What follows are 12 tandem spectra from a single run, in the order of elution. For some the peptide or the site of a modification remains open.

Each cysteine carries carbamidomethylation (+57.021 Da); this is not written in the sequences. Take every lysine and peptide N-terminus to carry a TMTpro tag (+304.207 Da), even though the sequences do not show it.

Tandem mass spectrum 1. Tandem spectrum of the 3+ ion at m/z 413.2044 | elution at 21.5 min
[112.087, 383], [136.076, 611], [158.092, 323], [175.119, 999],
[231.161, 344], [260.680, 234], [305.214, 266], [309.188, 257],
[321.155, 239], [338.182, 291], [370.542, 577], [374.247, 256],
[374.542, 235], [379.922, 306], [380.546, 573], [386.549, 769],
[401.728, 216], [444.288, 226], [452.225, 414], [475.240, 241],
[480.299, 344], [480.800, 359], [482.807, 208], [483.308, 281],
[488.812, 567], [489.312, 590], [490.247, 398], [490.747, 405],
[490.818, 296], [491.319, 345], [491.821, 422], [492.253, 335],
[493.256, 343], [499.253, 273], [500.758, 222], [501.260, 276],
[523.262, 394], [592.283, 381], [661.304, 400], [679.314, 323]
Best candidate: RSS[+79.9663]ANYR
Estimated probability: 80%
Other candidates: RS[+79.9663]SANYR (20%)
Species: Mus musculus
Labelled peaks (first sequence):
175.119 y1+
136.076 Imm-Y
380.546 precursor-H3PO4+++
452.225 y3+
523.262 y4+
112.087 Imm-R-NH3
592.283 y5-H3PO4+
231.161 b1++
679.314 y6-H3PO4+
158.092 y1-NH3+
338.182 y2+
305.214 intact tag
309.188 b3-H3PO4++
321.155 y2-NH3+
401.728 b5-H3PO4++

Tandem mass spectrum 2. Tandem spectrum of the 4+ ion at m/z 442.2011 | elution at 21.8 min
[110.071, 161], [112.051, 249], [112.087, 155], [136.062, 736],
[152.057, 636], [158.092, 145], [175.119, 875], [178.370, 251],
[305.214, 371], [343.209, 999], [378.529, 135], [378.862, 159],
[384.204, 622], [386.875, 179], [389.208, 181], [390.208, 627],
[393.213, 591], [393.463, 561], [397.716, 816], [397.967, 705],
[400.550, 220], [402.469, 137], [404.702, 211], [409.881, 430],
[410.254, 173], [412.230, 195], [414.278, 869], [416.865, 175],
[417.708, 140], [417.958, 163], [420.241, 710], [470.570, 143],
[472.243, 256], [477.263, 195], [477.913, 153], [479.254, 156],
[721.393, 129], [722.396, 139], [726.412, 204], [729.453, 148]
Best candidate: DGHRYS[+79.9663]RS[+79.9663]PAR
Estimated probability: 65%
Other candidates: DGHRY[+79.9663]SRS[+79.9663]PAR (30%)
Species: Mus musculus
Labelled peaks (first sequence):
343.209 y3+
175.119 y1+
420.241 b1+
305.214 intact tag
412.230 y4-H3PO4+
477.263 b2+
417.958 precursor-H3PO4++++ M+1
110.071 Imm-H
112.087 Imm-R-NH3
158.092 y1-NH3+
417.708 precursor-H3PO4++++

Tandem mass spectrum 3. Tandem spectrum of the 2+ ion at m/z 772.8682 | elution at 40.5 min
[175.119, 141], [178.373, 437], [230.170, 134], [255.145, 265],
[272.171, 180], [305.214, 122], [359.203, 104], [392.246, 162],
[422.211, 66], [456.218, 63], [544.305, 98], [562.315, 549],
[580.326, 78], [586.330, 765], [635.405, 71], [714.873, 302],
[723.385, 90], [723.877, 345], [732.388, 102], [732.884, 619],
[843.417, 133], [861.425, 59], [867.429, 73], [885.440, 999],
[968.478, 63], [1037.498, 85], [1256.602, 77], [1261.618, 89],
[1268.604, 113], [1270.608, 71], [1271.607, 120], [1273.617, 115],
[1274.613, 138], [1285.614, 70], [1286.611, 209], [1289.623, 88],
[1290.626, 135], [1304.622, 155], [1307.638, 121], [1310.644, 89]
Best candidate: SST[+79.9663]PSDINSPR
Estimated probability: 85%
Other candidates: SSTPS[+79.9663]DINSPR (5%); SS[+79.9663]TPSDINSPR (5%)
Mods: phosphorylation on T3 | Bond coverage: 6 of 10 | Species: Mus musculus
Labelled peaks (first sequence):
885.440 y8+
586.330 y5+
562.315 b3-H3PO4+
723.877 precursor-H3PO4++
255.145 y2-NH3+
272.171 y2+
392.246 b1+
175.119 y1+
305.214 intact tag
359.203 y3+
867.429 y8-H2O+
456.218 y4-NH3+
968.478 y9-H3PO4+
861.425 b6-H3PO4+

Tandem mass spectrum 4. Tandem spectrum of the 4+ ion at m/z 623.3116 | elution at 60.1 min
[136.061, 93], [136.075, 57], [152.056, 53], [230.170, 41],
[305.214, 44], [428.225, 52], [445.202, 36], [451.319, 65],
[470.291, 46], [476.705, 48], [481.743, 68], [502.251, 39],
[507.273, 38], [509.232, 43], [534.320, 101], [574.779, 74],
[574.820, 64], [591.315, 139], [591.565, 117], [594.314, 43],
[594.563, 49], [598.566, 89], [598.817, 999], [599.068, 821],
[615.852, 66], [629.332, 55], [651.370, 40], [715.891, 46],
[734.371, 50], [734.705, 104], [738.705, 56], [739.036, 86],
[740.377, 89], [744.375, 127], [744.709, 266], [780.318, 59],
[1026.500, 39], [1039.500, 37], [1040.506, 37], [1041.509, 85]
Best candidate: SDKQYAENYTRPS[+79.9663]SR
Estimated probability: 55%
Other candidates: SDKQYAENYTRPSS[+79.9663]R (35%); SDKQYAENYT[+79.9663]RPSSR (5%)
Species: Mus musculus
Labelled peaks (first sequence):
598.817 precursor-H3PO4++++
599.068 precursor-H3PO4++++ M+1
534.320 b4++
481.743 y8-H3PO4++
615.852 b5++
136.075 Imm-Y
428.225 y4-H3PO4+
470.291 b3++
715.891 b7++
305.214 intact tag
651.370 b6++
507.273 b2+

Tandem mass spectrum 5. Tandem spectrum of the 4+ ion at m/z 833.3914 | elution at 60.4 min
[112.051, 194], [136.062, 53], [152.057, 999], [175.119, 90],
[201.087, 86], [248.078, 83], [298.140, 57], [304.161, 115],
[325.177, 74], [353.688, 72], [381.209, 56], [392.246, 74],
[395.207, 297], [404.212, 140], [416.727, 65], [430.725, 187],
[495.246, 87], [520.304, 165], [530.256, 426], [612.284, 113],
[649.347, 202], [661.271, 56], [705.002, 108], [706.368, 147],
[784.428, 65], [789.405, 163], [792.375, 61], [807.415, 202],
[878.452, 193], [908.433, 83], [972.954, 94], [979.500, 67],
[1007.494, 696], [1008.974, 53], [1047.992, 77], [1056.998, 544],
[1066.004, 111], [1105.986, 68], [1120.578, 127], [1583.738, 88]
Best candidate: SQEGTAEIPAECQEEHSKT[+79.9663]PEER
Estimated probability: 70%
Other candidates: SQEGTAEIPAECQEEHS[+79.9663]KTPEER (25%)
Species: Mus musculus
Labelled peaks (first sequence):
1007.494 b7+
1056.998 y15-H3PO4++
530.256 y4+
649.347 b3+
807.415 b5+
878.452 b6+
520.304 b2+
789.405 b5-H2O+
706.368 b4+
1120.578 b8+
304.161 y2+
972.954 y13-H3PO4++
175.119 y1+
201.087 AE internal
908.433 y12-H3PO4++
392.246 b1+
1105.986 y15++
979.500 a7+
298.140 PAE internal

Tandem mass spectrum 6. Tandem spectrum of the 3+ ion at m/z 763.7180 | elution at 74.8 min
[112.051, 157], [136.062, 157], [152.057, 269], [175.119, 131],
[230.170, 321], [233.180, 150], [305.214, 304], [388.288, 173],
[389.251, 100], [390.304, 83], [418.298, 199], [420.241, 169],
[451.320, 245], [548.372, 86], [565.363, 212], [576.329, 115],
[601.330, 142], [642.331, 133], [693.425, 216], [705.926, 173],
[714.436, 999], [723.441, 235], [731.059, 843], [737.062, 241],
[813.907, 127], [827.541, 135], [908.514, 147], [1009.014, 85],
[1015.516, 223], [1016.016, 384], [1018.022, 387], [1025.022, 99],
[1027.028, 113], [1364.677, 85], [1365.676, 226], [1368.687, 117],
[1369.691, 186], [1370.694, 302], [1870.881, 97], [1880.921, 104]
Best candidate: LYNSEESRPYT[+79.9663]NK
Estimated probability: 90%
Other candidates: none
Mods: phosphorylation on T11 | Bond coverage: 4 of 12 | Species: Mus musculus
Labelled peaks:
731.059 precursor-H3PO4+++
305.214 intact tag
451.320 y1+
565.363 y2+
418.298 b1+
908.514 y5-H3PO4+
642.331 b8++
813.907 b11-H3PO4++
576.329 y7-H3PO4++
390.304 a1+

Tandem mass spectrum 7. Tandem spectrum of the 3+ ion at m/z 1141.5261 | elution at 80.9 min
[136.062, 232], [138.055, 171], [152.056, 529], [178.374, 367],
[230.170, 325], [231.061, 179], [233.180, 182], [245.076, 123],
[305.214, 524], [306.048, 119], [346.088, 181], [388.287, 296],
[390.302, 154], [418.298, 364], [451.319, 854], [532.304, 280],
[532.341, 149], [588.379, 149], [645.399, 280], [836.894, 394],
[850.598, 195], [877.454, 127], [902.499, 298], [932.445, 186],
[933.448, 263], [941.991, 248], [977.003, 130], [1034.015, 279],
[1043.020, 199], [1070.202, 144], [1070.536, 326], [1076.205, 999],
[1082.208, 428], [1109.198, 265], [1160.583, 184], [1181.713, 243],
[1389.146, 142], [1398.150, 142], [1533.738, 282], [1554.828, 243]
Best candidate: LKFS[+79.9663]DEEDGRDS[+79.9663]DEEGAEGHK
Estimated probability: 99%
Other candidates: none
Mods: phosphorylation on S4 and phosphorylation on S12 | Bond coverage: 7 of 20 | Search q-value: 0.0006 | Species: Mus musculus
Labelled peaks:
451.319 y1+
305.214 intact tag
836.894 y13-H3PO4++
418.298 b1+
902.499 y6+
645.399 y3+
941.991 b11-H3PO4++
1181.713 b5-H3PO4+
1554.828 b8-H3PO4+
850.598 b2+
1160.583 y8+
390.302 a1+
588.379 y2+

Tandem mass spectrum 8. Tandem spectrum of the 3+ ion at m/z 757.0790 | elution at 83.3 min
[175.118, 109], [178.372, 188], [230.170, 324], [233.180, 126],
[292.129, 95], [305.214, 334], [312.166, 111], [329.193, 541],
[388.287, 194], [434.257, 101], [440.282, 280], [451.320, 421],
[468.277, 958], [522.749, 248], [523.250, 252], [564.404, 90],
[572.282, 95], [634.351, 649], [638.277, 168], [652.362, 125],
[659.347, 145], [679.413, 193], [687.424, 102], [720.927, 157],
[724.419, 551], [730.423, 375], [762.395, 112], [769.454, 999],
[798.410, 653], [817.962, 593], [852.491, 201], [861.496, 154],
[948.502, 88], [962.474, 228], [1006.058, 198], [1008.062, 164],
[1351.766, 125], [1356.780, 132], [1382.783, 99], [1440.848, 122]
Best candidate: YPS[+79.9663]PPLKPATAEPGR
Estimated probability: 90%
Other candidates: none
Mods: phosphorylation on S3 | Bond coverage: 6 of 14 | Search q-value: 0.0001 | Species: Mus musculus
Labelled peaks:
769.454 y12++
468.277 b1+
798.410 y8+
634.351 b3-H3PO4+
724.419 precursor-H3PO4+++
329.193 y3+
305.214 intact tag
440.282 a1+
852.491 y14-H3PO4++
720.927 y11++
1440.848 y11+
312.166 y3-NH3+
175.118 y1+
687.424 b7-H3PO4++

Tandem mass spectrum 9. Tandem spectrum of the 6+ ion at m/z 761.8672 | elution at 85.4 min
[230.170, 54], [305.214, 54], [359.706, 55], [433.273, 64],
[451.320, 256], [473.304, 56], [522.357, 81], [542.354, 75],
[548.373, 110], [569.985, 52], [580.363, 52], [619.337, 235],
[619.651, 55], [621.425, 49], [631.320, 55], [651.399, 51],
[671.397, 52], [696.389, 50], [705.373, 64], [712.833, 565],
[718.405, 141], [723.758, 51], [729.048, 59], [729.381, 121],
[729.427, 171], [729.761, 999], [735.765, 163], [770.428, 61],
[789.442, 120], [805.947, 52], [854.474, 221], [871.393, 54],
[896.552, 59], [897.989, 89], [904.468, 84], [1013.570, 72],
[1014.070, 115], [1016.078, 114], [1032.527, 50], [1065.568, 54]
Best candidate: QADVADQQTTELPAENGETENQSPAS[+79.9663]EEEKEAK
Estimated probability: 90%
Other candidates: none
Mods: phosphorylation on S26 | Bond coverage: 11 of 32 | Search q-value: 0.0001 | Species: Mus musculus
Labelled peaks:
451.320 y1+
619.337 b3+
854.474 y10-H3PO4++
718.405 b4+
789.442 b5+
897.989 y11-H3PO4++
904.468 b6+
522.357 y2+
542.354 y4++
433.273 b1+
770.428 y8-H3PO4++
305.214 intact tag
671.397 y6++
805.947 y9-H3PO4++
651.399 y3+
1032.527 b7+

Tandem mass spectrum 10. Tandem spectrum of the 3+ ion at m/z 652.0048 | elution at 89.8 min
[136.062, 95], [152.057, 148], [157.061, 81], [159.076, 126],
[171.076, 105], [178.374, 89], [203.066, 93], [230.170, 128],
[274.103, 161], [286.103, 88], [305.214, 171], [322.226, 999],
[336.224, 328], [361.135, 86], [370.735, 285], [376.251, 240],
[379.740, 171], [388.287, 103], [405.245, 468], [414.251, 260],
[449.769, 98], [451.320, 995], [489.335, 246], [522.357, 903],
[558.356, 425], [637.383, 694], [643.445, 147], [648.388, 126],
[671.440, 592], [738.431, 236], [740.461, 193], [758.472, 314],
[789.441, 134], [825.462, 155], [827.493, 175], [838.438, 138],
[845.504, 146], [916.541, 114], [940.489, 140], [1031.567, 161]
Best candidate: ALS[+79.9663]LSSADSTDAK
Estimated probability: 99%
Other candidates: none
Mods: phosphorylation on S3 | Bond coverage: 8 of 12 | Species: Mus musculus
Labelled peaks:
451.320 y1+
522.357 y2+
637.383 y3+
671.440 b4-H3PO4+
558.356 b3-H3PO4+
758.472 b5-H3PO4+
489.335 b2+
376.251 b1+
738.431 y4+
305.214 intact tag
274.103 SAD internal
1031.567 b8-H3PO4+
825.462 y5+
845.504 b6-H3PO4+
940.489 y6+
838.438 b5-H2O+
159.076 SA internal
916.541 b7-H3PO4+
203.066 DS internal
361.135 SSAD internal

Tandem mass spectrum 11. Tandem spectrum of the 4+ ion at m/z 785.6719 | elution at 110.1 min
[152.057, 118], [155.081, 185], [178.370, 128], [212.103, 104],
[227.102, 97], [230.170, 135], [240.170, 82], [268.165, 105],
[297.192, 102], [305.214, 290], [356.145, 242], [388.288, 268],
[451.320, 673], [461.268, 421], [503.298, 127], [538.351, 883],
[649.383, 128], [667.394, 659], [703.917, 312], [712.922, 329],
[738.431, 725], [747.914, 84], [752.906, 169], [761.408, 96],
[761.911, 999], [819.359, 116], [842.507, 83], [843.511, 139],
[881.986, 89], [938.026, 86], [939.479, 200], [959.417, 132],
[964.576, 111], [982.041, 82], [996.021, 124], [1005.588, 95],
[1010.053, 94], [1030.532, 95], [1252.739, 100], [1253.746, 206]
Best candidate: SS[+79.9663]PYGTLKPEEISGPGLAESK
Estimated probability: 85%
Other candidates: S[+79.9663]SPYGTLKPEEISGPGLAESK (10%)
Mods: phosphorylation on S2 | Bond coverage: 9 of 20 | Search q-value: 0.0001 | Species: Mus musculus
Labelled peaks (first sequence):
761.911 b8++
538.351 y2+
738.431 y4+
451.320 y1+
667.394 y3+
461.268 b2-H3PO4+
712.922 b8-H3PO4++
305.214 intact tag
356.145 PEE internal
939.479 b11++
155.081 GP internal
752.906 b8-H2O++
959.417 b6-H2O+
649.383 y3-H2O+
503.298 y7++
996.021 b12++
819.359 b4+
964.576 PYGTLK internal
268.165 PGL internal
212.103 GPG internal
227.102 PE internal
1030.532 b13-H2O++
1005.588 y7+

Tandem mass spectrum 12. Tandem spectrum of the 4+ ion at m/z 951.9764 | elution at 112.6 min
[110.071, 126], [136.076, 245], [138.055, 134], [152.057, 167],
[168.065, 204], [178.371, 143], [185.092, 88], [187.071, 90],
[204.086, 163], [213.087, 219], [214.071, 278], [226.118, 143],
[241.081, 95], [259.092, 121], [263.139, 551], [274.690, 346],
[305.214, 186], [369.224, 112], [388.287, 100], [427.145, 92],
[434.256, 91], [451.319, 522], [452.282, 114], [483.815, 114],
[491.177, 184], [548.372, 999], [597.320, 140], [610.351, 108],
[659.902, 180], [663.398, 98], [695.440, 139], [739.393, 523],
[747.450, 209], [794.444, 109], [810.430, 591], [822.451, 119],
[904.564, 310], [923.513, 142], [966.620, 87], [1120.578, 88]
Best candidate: EYPVPS[+79.9663]LPTRQSPLQNHLEDNEEPPALPPR
Estimated probability: 25%
Other candidates: EYPVPSLPTRQS[+79.9663]PLQNHLEDNEEPPALPPR (20%); EY[+79.9663]PVPSLPTRQSPLQNHLEDNEEPPALPPR (10%)
Labelled peaks (first sequence):
136.076 Imm-Y
747.450 y7+
305.214 intact tag
597.320 b2+
110.071 Imm-H
369.224 y3+
434.256 b1+

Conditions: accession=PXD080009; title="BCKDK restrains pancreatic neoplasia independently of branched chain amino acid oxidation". The sample under study is from Mus musculus. The sample: material: pancreas tissue; extract: phosphopeptide enrichment (Fe-NTA). The proteins were cleaved with trypsin. Measured on Orbitrap Fusion Lumos (HCD).